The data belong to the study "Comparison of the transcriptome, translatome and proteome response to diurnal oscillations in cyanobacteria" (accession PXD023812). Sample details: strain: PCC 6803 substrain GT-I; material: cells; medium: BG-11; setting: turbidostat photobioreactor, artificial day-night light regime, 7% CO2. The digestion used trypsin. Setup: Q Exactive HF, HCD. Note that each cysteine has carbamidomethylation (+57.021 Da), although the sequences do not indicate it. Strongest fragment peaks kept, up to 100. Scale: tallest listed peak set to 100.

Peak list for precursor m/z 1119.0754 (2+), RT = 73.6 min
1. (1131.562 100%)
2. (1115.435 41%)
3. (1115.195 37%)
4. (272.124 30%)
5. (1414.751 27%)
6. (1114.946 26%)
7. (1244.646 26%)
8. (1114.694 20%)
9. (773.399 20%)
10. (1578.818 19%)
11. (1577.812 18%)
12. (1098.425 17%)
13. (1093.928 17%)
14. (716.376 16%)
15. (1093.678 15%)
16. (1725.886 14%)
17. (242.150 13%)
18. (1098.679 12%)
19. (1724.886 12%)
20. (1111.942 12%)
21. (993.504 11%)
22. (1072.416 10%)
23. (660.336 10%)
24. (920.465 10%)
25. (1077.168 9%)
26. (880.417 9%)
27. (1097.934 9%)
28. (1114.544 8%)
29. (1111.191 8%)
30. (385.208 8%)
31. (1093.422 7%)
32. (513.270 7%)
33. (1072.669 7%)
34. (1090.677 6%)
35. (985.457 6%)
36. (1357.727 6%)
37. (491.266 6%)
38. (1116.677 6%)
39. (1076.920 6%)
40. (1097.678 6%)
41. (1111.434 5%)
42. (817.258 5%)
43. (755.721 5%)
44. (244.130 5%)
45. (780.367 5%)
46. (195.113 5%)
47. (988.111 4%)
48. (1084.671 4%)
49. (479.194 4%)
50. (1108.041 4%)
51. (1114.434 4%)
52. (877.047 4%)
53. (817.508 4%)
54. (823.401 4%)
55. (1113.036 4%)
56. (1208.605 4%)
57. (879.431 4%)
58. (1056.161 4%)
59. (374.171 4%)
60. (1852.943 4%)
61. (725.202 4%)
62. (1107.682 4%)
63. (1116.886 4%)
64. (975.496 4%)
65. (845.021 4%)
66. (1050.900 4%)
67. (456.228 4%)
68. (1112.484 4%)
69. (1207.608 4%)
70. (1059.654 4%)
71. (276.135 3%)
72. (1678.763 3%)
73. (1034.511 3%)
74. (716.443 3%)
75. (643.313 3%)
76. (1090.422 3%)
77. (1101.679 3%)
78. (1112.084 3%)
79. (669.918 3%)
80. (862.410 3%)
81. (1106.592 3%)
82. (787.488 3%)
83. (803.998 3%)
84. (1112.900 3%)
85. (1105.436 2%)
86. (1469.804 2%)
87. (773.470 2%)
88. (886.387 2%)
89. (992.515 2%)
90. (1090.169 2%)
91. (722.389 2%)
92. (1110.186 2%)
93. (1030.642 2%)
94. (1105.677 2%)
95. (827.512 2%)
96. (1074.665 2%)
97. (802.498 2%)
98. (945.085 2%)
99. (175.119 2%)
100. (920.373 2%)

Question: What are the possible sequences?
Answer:
* DGVLQFYGLLPNFGPGAMNVK [0.99]

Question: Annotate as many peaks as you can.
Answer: {"491.266": "y4", "716.376": "y7", "773.399": "y8", "920.465": "y9", "1034.511": "y10", "1131.562": "y11", "1244.646": "y12", "1357.727": "y13", "1414.751": "y14", "1577.812": "y15", "1724.886": "y16", "1852.943": "y17", "272.124": "b3", "385.208": "b4", "513.270": "b5", "660.336": "b6", "823.401": "b7", "880.417": "b8", "993.504": "b9", "1106.592": "b10", "1114.544": "y11-17", "643.313": "b6-17", "862.410": "b8-18", "975.496": "b9-18", "244.130": "a3", "242.150": "int LQ", "276.135": "int QF", "1578.818": "y15 13C", "1725.886": "y16 13C"}

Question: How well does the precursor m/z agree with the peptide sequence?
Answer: Since the calculated m/z is 1119.0748, the error works out to +0.5 ppm.

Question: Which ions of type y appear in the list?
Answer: y4, y7, y8, y9, y10, y11, y12, y13, y14, y15, y16 and y17.

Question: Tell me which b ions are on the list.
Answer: b3, b4, b5, b6, b7, b8, b9 and b10.